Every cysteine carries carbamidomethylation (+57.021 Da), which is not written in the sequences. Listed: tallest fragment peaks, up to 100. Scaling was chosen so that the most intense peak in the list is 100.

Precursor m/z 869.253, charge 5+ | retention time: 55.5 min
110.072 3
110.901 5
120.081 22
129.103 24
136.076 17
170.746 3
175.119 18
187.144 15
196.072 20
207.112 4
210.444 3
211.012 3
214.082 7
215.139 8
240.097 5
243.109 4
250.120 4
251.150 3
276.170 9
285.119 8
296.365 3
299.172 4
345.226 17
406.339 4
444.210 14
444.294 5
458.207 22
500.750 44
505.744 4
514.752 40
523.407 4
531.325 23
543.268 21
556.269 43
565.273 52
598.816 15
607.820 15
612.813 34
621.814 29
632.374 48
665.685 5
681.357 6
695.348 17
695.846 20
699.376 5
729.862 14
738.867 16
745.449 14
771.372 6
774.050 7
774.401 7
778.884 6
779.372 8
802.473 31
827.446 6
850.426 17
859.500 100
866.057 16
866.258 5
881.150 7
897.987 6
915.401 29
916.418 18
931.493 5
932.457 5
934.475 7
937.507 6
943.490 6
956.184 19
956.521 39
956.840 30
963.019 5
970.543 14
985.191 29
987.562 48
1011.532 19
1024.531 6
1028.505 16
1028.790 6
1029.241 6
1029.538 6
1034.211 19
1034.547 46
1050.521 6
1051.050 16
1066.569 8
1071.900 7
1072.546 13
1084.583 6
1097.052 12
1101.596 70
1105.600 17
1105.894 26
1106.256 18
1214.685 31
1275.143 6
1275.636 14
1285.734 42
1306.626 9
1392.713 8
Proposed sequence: GSSAGFDRHITIFSPEGRLYQVEYAFKAINQGGLTSVAVR
Assignment confidence: 99%
Chemical formula: C195H301N55O58 | Share of listed intensity explained: 67% | Protein: Proteasome subunit alpha type-6 (PSMA6, P60900) | Taxon: Homo sapiens | Stretches of unproven order: G1-H9, P15-Q21, V22-E23, Y24-K27, A38-V39
Marked peaks:
859.500 → y_9
1101.596 → y_11
565.273 → b_11^2
632.374 → y_6
987.562 → y_10
1034.547 → y_28^3 iso1
556.269 → b_11-18^2
1285.734 → y_13
514.752 → b_10^2
956.521 → y_26^3 iso1
612.813 → b_12-18^2
802.473 → y_8
1214.685 → y_12
621.814 → b_12^2
985.191 → y_27^3
915.401 → b_9
531.325 → y_5
120.081 → imm F
458.207 → b_9^2
695.846 → b_13^2 iso1
956.184 → y_26^3
1034.211 → y_28^3
175.119 → y_1
695.348 → b_13^2
1105.600 → y_30^3
136.076 → imm Y
345.226 → y_3
738.867 → b_14^2
1028.505 → b_10
187.144 → IT-28 internal
745.449 → y_7
970.543 → y_10-17
729.862 → b_14-18^2
276.170 → FK internal
215.139 → IT internal
285.119 → b_4-18
214.082 → b_3-18
774.050 → b_21^3
1071.900 → y_29^3
1084.583 → y_11-17
897.987 → y_17^2
778.884 → b_15-17^2
444.294 → y_4
243.109 → NQ internal
505.744 → b_10-18^2
299.172 → AIN internal
251.150 → HI internal
110.072 → imm H

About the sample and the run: Source organism: Homo sapiens. Peptides were produced with trypsin as the protease. Fragmentation was done with HCD.